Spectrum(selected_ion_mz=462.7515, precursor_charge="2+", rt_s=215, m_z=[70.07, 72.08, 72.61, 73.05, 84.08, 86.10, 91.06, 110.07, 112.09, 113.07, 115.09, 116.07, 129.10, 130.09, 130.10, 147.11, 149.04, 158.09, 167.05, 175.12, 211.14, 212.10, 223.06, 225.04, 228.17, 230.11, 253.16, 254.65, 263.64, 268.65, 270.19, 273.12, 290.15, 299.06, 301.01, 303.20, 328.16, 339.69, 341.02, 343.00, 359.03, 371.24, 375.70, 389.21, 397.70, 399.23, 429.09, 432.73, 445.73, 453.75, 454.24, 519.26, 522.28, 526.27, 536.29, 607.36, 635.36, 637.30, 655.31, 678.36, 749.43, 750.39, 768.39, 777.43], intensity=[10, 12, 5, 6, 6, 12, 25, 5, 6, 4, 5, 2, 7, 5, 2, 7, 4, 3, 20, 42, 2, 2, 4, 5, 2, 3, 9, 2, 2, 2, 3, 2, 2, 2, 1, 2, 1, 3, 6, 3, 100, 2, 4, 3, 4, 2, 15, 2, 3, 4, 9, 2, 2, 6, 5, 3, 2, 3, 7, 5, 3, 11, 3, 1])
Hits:
1. LREHVDR: almost certain
Modified residues: none; Formula: C38H65N15O12; Bond coverage: 5 of 6; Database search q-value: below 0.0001; Protein match: Branched-chain-amino-acid aminotransferase (ilvE, A0A0K2GA12); Protein positions: 53-59; Taxon: Nitrospira moscoviensis; Measured neutral mass: 923.488 Da
Interpreted peaks: 72.08: Imm-V; 86.10: Imm-L/I; 110.07: Imm-H; 112.09: Imm-R-NH3; 158.09: y1-NH3; 175.12: y1; 253.16: b2-NH3; 263.64: y4++; 268.65: b4++; 270.19: b2; 273.12: y2-NH3; 290.15: y2; 328.16: y5++; 371.24: a3; 375.70: b6++; 389.21: y3; 397.70: y6-NH3++; 399.23: b3; 453.75: prec-H2O++; 454.24: prec-NH3++; 519.26: b4-NH3; 522.28: REHV internal; 526.27: y4; 536.29: b4; 607.36: a5; 635.36: b5; 637.30: y5-H2O; 655.31: y5; 750.39: b6

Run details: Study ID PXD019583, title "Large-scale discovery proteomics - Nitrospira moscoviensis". Sample organism: Nitrospira moscoviensis. Protein digestion was performed with trypsin. Spectra from Q Exactive.